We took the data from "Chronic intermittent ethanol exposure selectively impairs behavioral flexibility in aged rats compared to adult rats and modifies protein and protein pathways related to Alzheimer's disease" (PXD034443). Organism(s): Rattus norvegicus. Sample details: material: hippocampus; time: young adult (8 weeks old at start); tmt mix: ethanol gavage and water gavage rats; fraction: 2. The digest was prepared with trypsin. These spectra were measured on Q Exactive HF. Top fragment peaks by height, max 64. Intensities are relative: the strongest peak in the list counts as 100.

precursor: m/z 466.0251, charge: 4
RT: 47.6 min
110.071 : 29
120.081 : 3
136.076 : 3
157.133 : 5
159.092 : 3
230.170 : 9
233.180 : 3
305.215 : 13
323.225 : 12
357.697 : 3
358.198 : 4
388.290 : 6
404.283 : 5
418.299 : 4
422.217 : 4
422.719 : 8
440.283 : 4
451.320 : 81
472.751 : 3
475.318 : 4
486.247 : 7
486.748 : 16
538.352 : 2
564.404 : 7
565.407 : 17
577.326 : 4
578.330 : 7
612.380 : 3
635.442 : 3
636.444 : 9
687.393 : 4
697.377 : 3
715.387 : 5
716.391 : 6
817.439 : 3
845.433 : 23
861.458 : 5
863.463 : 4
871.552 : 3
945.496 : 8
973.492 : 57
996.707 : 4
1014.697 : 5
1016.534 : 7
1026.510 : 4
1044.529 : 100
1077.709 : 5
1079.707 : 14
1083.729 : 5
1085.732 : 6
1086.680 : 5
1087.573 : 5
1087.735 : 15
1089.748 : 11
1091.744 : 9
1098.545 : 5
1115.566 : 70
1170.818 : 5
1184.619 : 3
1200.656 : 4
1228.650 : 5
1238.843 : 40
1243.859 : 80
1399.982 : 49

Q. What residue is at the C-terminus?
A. K = lysine.

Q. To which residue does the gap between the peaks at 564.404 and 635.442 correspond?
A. Measured gap 71.038 versus residue mass 71.037: a match to alanine (A).

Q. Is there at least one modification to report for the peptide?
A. Yes. The peptide carries the following: a TMTpro tag on the N-terminus and a TMTpro tag on K12.

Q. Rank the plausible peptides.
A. [TMTpro]-NASHEQAAIALK[TMTpro], 99%

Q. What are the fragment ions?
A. 110.071 -> imm(H); 305.215 -> whole tag; 357.697 -> b4++; 422.217 -> b5++; 451.320 -> y1; 486.247 -> b6++; 564.404 -> y2; 577.326 -> b3; 635.442 -> y3; 697.377 -> b11-NH3++

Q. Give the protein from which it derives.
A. Disks large homolog 4 (Dlg4, P31016), residues 369 to 380.